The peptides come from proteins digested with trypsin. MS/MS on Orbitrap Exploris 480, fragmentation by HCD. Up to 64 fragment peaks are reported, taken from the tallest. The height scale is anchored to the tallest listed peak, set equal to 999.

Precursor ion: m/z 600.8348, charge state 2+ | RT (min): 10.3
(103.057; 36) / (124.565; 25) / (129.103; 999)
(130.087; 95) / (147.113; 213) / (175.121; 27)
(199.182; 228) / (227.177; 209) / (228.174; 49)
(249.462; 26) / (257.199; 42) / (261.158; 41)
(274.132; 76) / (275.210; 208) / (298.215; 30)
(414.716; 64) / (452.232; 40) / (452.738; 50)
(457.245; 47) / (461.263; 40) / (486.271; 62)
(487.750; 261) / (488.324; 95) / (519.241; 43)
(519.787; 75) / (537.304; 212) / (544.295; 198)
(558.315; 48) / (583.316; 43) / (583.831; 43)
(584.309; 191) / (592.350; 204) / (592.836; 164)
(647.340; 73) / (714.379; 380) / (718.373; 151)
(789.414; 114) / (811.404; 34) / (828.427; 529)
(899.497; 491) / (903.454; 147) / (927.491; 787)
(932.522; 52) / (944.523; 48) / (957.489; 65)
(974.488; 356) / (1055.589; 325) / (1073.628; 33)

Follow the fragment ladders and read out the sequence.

The precursor ion (m/z 600.8348, charge 2+) has a neutral mass of 1199.655 Da.

y-ion series, C-terminus onward, starting at 19.018 (water plus a proton):
y1 147.113: +128.095 = K
y? 261.158: +114.045 = a mass that would fit N, or G + G
y? 519.241: +258.083 = a mass that would fit E + E
y? 647.340: +128.099 = K
y? 718.373: +71.033 = A
y? 789.414: +71.041 = A
y? 903.454: +114.040 = N
y? 974.488: +71.034 = A
Going from the last y ion to the whole peptide (MH+): 226.17 = a mass that would fit L/I + L/I

b ladder (N-terminus first), start = proton (1.007):
b2 227.177: +226.170 = a mass that would fit L/I + L/I
b3 298.215: +71.038 = A

So far the sequence reads (226.170 Da)ANAAK(258.083 Da)(114.045 Da)K, with masses in place of the unread parts.

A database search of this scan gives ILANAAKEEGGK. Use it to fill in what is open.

226.170 Da is IL, whose residues add up to 226.168.
258.083 Da is EE, whose residues add up to 258.085.
114.045 Da is GG, whose residues add up to 114.043.
Peptide mass: 1199.651 Da (calculated).

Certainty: 99%
Fragment matches: y1-18 (129.103), y10 (974.488), y10(2+) (487.750), a2 (199.182), y1 (147.113), b6-17 (537.304), b2 (227.177), y11(2+) (544.295), y7 (718.373), y9 (903.454), y8 (789.414), y1-17 (130.087), y6 (647.340), y5 (519.241), y3 (261.158), y9(2+) (452.232), b3 (298.215)